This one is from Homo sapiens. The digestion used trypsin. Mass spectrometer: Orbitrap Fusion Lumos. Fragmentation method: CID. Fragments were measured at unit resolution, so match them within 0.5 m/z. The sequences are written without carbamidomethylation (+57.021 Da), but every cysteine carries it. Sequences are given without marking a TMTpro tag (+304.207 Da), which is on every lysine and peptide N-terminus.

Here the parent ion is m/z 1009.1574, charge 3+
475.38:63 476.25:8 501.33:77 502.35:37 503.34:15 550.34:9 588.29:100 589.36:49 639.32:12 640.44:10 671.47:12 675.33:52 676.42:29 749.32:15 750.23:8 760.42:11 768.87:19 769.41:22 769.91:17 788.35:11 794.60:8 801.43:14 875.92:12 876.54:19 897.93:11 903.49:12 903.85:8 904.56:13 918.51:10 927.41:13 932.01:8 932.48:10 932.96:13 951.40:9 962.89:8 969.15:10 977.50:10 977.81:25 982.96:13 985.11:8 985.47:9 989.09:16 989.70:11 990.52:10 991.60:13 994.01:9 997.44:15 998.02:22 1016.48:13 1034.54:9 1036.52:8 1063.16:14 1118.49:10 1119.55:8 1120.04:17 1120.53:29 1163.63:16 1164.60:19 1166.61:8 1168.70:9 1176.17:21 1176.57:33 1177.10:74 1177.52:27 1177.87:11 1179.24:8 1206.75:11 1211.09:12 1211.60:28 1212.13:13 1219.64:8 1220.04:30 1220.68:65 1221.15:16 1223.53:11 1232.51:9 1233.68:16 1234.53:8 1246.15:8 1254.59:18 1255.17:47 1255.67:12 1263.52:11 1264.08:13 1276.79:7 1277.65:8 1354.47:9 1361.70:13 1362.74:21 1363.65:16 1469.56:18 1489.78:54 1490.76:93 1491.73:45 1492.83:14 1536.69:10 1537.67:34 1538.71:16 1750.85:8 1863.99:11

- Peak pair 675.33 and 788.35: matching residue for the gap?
  The gap comes to 113.02. The residue that fits is leucine or isoleucine (L/I), residue mass 113.08.

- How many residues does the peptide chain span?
  The peptide is 24 residues long.

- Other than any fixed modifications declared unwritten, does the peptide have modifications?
  Modifications to report: none.

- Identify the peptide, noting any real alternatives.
  GIPVETDSEEQPYLEMDLSSPQTR (confident, 99%)

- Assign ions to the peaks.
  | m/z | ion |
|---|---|
| 475.38 | b2 |
| 476.25 | b2 iso1 |
| 501.33 | y4 |
| 588.29 | y5 |
| 589.36 | y5 iso1 |
| 671.47 | b4 |
| 675.33 | y6 |
| 676.42 | y6 iso1 |
| 768.87 | y13 2+ |
| 788.35 | y7 |
| 875.92 | b13 2+ |
| 903.49 | y8 |
| 932.01 | b14 2+ |
| 1016.48 | y9-H2O or b7 |
| 1034.54 | y9 |
| 1063.16 | y18 2+ |
| 1163.63 | y10 |
| 1176.17 | b18 2+ |
| 1219.64 | b19 2+ |
| 1276.79 | y11 |
| 1361.70 | b10 |
| 1489.78 | b11 |
| 1536.69 | y13 |

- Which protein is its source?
  Caspase-8 (CASP8, Q14790), residues 368 to 391.

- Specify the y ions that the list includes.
  y4, y5, y6, y7, y8, y9, y10, y11, y13 and y18.

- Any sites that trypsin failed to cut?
  No.